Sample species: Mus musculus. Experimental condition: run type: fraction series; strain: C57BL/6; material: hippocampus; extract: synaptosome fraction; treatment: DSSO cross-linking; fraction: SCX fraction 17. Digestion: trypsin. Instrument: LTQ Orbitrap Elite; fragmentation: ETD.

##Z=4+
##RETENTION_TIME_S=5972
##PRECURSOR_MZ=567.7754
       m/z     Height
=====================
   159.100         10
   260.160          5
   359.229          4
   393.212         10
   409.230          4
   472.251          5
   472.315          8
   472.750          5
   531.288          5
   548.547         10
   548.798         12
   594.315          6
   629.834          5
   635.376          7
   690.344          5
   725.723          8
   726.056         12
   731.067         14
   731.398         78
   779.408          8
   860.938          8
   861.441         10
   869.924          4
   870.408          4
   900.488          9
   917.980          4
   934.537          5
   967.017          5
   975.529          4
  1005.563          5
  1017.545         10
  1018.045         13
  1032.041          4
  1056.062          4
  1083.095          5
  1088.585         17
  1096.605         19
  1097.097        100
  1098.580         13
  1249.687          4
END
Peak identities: 159.100 z1, 472.750 z7 2+, 531.288 c4, 869.924 z14 2+
Best candidate: DLREQPGSFDYQRLDLC[Carbamidomethyl]R (tentative, 60%)
Neutral mass: 2267.072 Da